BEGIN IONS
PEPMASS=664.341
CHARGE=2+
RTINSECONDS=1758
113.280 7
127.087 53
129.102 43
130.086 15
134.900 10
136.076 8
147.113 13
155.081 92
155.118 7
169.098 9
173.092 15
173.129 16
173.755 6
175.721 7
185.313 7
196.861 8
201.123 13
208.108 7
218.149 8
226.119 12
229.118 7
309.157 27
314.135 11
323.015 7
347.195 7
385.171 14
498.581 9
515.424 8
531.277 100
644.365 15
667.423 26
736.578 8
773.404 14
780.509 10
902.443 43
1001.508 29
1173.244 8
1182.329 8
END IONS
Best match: GPATVEELPSEAK
Estimated probability: 99%
Close rivals: n/a
Modified residues: none
Elemental formula: C57H94N14O22
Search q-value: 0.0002
Source protein: PDZ domain-containing protein GIPC2 (Gipc2, Q9Z2H7)
Protein's organism: Mus musculus
Precursor neutral mass: 1326.667 Da
Labelled peaks: y1 +K (147.113) | y2 +A (218.149) | y3 +E (347.195) | y5 +PS (531.277) | y6 +L (644.365) | y7 +E (773.404) | y8 +E (902.443) | y9 +V (1001.508) | b2 +GP (155.081) | b3 +A (226.119) | y1-18 (129.102) | y1-17 (130.086) | y2-17 (201.123) | b3-18 (208.108) | b4-18 (309.157) | a2 (127.087) | internal PA (169.098) | internal AT (173.092) | internal VE (229.118) | internal PSE (314.135) | internal PSEA (385.171)

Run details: The biological source of the sample is Mus musculus. The protein sample was treated with trypsin for digestion. Fragmentation: HCD.